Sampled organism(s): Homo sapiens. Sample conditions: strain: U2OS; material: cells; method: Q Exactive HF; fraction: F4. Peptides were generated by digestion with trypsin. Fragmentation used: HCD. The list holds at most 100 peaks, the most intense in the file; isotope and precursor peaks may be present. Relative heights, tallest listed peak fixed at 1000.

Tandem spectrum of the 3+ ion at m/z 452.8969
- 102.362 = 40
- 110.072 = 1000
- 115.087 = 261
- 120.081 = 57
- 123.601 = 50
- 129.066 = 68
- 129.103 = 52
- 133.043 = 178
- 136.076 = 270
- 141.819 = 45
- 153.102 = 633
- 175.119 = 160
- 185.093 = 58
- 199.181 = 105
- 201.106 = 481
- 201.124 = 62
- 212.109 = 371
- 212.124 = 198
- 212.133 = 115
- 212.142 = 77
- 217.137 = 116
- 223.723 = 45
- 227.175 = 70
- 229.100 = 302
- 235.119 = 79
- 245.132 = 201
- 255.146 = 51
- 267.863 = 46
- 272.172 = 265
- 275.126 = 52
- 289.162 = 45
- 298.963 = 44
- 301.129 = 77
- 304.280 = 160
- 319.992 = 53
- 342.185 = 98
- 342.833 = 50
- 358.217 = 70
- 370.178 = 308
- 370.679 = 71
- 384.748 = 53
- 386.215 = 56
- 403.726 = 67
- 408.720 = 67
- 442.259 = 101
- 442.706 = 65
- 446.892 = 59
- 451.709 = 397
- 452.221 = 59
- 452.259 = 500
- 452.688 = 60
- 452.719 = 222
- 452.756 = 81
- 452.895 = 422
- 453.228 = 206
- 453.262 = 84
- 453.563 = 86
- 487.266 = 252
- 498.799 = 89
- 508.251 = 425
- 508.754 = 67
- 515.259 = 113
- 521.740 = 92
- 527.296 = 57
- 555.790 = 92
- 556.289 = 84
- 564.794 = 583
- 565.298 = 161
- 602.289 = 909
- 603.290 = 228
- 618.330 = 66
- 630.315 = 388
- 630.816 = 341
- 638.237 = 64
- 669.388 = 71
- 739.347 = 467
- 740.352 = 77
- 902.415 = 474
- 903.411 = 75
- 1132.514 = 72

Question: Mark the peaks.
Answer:
* 175.119 = y1
* 272.172 = y2
* 386.215 = y3
* 515.259 = y4
* 602.289 = y5
* 739.347 = y6
* 370.178 = y6 2+
* 902.415 = y7
* 508.251 = y8 2+
* 564.794 = y9 2+
* 630.315 = y10 2+
* 229.100 = b2
* 342.185 = b3
* 618.330 = b5
* 255.146 = y2-NH3
* 442.706 = y7-H2O 2+
* 555.790 = y9-H2O 2+
* 201.106 = a2
* 446.892 = p-H2O 3+
* 452.895 = p 3+
* 199.181 = LI-CO internal
* 217.137 = ML-CO internal
* 227.175 = LI internal
* 245.132 = ML internal
* 301.129 = YH internal
* 358.217 = MLI internal
* 527.296 = LIYH internal
* 110.072 = H immonium
* 136.076 = Y immonium
* 370.679 = y6 2+ isotope
* 453.228 = p 3+ isotope
* 453.563 = p 3+ 2nd isotope
* 508.754 = y8 2+ isotope
* 556.289 = y9-H2O 2+ isotope
* 565.298 = y9 2+ isotope
* 603.290 = y5 isotope
* 630.816 = y10 2+ isotope
* 740.352 = y6 isotope
* 903.411 = y7 isotope

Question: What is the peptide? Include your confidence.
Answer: PMLIYHSENPR
Confidence: 0.99

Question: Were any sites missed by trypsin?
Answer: There are none.

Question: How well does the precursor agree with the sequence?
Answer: Calc. m/z 452.8958, error +2.4 ppm.